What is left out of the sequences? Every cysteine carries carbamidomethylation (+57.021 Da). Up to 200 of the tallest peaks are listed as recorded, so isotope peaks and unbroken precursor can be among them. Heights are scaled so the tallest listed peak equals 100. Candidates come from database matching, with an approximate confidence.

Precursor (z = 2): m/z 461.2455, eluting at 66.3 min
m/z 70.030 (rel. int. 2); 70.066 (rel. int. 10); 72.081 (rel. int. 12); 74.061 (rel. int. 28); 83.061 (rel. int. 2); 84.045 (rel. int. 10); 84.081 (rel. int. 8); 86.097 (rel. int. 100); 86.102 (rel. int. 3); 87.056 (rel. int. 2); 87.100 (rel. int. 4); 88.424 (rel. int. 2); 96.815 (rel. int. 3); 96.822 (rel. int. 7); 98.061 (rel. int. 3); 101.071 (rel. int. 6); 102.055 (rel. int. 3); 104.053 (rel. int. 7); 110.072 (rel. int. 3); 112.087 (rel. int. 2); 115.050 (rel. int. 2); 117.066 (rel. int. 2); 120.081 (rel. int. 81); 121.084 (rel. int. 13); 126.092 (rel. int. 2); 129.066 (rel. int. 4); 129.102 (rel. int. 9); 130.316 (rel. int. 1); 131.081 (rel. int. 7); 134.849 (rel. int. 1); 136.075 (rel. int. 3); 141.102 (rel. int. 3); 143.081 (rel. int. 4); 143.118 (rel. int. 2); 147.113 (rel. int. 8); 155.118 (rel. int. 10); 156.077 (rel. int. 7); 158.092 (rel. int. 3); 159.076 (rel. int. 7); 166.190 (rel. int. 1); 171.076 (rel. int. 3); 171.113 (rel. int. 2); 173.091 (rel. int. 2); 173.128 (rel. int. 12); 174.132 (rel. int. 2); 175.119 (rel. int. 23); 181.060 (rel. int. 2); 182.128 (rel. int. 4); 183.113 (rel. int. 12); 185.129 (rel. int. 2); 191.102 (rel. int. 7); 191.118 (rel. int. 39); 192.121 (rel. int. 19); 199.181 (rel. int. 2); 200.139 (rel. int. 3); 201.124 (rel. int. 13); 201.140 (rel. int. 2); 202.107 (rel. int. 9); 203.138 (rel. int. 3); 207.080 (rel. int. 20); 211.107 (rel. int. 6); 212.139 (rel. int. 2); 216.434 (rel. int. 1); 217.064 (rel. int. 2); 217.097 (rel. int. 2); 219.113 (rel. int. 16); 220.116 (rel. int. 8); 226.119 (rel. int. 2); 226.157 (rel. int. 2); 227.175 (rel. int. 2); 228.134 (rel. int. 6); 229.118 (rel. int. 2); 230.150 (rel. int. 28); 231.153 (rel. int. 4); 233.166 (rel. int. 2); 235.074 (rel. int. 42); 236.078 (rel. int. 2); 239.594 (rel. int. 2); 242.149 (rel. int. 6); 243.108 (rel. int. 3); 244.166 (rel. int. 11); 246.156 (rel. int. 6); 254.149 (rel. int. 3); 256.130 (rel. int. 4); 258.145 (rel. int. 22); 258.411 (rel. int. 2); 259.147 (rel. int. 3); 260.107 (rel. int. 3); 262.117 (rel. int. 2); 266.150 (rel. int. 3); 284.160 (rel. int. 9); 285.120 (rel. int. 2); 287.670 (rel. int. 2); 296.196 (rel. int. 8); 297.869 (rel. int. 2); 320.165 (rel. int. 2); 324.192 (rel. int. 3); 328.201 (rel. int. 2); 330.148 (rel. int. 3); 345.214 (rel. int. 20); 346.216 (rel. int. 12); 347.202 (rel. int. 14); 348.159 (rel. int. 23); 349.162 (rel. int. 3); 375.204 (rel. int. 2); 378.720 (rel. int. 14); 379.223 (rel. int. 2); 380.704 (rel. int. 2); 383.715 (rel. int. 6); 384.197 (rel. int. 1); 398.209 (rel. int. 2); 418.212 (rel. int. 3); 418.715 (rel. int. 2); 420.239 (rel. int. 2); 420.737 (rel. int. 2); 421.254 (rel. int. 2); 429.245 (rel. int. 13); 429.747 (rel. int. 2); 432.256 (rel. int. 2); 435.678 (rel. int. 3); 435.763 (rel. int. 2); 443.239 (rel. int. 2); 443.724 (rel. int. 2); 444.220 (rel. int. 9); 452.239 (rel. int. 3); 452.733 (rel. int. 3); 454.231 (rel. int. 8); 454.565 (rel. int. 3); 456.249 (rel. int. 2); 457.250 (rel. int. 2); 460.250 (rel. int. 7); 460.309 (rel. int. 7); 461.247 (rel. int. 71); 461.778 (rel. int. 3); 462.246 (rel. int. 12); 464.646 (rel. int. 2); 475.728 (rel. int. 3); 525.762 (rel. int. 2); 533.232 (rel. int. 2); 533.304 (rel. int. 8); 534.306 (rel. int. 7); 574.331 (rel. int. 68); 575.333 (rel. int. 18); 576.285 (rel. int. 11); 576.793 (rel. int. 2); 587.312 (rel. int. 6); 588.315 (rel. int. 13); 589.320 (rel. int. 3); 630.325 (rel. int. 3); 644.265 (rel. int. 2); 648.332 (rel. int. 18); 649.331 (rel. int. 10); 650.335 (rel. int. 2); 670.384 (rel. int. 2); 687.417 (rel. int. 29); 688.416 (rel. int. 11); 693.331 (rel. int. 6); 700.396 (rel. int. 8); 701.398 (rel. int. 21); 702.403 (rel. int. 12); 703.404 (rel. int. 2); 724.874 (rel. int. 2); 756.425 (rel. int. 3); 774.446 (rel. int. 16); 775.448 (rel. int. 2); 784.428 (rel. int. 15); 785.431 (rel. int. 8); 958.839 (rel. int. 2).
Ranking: {"M[+15.9949]SLLNTAR": "high, 99%"}
Explained intensity: 41% | Bond coverage: 6 of 7 | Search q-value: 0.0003 | Measured neutral mass: 920.476 Da
Fragment annotation:
  175.12 y1
  246.16 y2
  347.20 y3
  574.33 y5
  287.67 y5^2
  687.42 y6
  774.45 y7
  235.07 b2
  348.16 b3
  158.09 y1-NH3
  443.24 y4-H2O
  444.22 y4-NH3
  670.38 y6-NH3
  378.72 y7-H2O^2
  171.08 b2-CH4SO
  217.06 b2-H2O
  284.16 b3-CH4SO
  330.15 b3-H2O
  207.08 a2
  320.17 a3
  429.25 parent-CH4SO^2
  452.24 parent-H2O^2
  452.73 parent-NH3^2
  461.25 parent^2
  74.06 immonium T
  86.10 immonium L/I
  87.06 immonium N
  104.05 immonium M
  112.09 immonium R-NH3
  87.10 immonium L/I isotope
  236.08 b2 isotope
  349.16 b3 isotope
  379.22 y7-H2O^2 isotope
  429.75 parent-CH4SO^2 isotope
  575.33 y5 isotope
  688.42 y6 isotope
  775.45 y7 isotope

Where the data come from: Conditions of this sample: organism: Synechococcus; treatment: cyanophage infection. Protease used: trypsin. Fragmentation: HCD; instrument: Q Exactive.